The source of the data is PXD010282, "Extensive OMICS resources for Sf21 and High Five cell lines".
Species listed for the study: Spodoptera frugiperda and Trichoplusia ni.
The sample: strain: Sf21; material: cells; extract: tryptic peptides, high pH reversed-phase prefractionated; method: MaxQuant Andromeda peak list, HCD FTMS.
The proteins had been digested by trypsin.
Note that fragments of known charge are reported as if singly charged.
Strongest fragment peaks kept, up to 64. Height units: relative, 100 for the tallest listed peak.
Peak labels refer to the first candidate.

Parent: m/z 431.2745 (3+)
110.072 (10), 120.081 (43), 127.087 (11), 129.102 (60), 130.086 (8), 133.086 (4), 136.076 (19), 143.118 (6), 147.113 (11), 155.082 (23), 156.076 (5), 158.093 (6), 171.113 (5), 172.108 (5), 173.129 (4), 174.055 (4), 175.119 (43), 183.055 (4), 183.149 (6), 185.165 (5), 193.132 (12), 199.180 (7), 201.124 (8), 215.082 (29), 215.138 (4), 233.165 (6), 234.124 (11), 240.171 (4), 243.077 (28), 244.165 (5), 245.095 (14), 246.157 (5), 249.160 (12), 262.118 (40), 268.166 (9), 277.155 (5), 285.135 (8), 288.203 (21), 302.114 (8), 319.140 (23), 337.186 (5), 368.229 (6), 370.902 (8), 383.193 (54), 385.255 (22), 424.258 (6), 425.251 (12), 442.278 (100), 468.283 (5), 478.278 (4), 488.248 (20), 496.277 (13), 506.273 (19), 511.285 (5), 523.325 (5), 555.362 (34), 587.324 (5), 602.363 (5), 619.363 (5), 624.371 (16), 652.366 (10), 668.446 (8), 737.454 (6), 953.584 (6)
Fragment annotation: y1 (175.119); y2 (288.203); y3 (385.255); y3++ (193.132); y4 (442.278); y5 (555.362); y6 (668.446); y9 (953.584); b6 (624.371); b7 (737.454); y1-NH3 (158.093); y3-NH3 (368.229); y4-NH3 (425.251); y9-H2O++ (468.283); internal-PGL (268.166); internal-PGLD (383.193); internal-PGLDL (496.277)
Suggested sequence: IKPGLDLLGPIR [98%]
Chemical formula: C60H106N16O15
Matched intensity: 41%
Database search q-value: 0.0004
Residues whose order the peaks leave open: I1-P3, G4-D6